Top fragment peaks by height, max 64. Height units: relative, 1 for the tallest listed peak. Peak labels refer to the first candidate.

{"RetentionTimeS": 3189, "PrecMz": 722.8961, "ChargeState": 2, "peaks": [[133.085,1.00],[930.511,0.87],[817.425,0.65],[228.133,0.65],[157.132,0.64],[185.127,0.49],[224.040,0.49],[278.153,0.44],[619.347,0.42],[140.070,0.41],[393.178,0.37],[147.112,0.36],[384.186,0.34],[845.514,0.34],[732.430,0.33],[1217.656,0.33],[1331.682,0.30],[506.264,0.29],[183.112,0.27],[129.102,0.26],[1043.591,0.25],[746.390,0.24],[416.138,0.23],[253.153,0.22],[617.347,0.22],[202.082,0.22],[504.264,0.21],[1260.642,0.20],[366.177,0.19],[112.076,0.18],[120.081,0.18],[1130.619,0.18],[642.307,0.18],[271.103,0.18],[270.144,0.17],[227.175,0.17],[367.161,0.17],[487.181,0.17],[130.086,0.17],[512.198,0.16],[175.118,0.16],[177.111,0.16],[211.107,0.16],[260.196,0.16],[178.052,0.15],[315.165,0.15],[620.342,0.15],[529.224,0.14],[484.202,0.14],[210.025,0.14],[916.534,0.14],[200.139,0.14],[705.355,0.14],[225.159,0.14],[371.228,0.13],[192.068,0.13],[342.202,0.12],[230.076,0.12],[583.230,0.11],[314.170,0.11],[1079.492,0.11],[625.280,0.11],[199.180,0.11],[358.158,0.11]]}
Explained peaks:
ion	m/z
y1-H2O+	129.10
y1-NH3+	130.09
y1+	147.11
a2+	157.13
b2+	185.13
y2+	278.15
internal-LLD	342.20
y3+	393.18
internal-ADDN	416.14
y4+	506.26
b5-NH3+	512.20
b5+	529.22
b6-NH3+	583.23
y5+	619.35
y6+	732.43
y7+	845.51
y11+	1260.64
y12+	1331.68
Proposed sequence: IADDNALLLLDMK
Probability: 90%
Alternatives: none found
PTMs: none | Monoisotopic mass: 1443.7643 Da | Precursor error: +9.2 ppm | Share of listed intensity explained: 33% | Bonds covered: 10 of 12 | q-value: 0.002 | Neutral mass: 1443.778 Da | Order taken from the database: D3-N5
Looks chimeric with: INSSILAELDELK, charge 2, m/z 722.90; its peaks: b2+ 228.13, y2+ 260.20, b3+ 315.17, y4+ 504.26, y5+ 617.35, y6+ 746.39, y7+ 817.43, y8+ 930.51, y9+ 1043.59, y10+ 1130.62, y11+ 1217.66

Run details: The proteins were cleaved with trypsin. Instrument: Q Exactive HF.